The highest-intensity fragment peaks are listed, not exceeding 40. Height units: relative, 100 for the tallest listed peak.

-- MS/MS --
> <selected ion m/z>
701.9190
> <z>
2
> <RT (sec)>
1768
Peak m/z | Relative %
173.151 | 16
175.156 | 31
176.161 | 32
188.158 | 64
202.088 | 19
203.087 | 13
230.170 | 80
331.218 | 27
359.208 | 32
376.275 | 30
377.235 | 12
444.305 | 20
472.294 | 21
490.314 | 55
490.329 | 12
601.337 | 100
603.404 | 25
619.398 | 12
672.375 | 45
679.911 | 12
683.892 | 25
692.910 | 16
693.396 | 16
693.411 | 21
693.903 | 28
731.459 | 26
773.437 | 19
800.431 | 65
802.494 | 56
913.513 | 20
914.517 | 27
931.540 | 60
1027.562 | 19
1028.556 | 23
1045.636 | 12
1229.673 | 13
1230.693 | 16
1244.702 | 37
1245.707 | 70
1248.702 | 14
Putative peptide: (tmt)-ELEAQINK(tmt)
Conf.: 0.99
Runners-up: none
Chemical formula: C56[13C]8H109N13[15N]2O19 | Theoretical neutral mass: 1401.8233 Da | Matched intensity: 60% | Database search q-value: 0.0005 | Source protein: J domain-containing protein (HaLaN_21355, A0A699ZNF6) | Location: 110-117
Fragment ions:
230.170 intact tag
331.218 a1+
359.208 b1+
376.275 y1+
444.305 a2+
472.294 b2+
490.314 y2+
601.337 b3+
603.404 y3+
672.375 b4+
692.910 precursor-H2O++
693.411 precursor-NH3++
731.459 y4+
800.431 b5+
802.494 y5+
913.513 b6+
914.517 y6-NH3+
931.540 y6+
1027.562 b7+

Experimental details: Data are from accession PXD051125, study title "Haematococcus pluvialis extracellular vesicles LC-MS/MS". The study profiles the proteins of extracellular vesicles isolated from the culture medium of the microalga Haematococcus pluvialis at three growth stages (green vegetative motile, green nonmotile, red nonmotile cyst), grown under high light and sodium acetate stress. Two biological replicates per stage were TMT-labelled, pooled, and fractionated by HPLC before LC-MS/MS. The sample: organism: Haematococcus pluvialis; material: extracellular vesicles from culture medium; treatment: high light (350 µmol/m2/s) and sodium acetate (45 mM) stress; extract: exosome protein extraction kit, tryptic peptides; method: TMT labelling, HPLC fractionation, LC-MS/MS. Digestion protease: trypsin.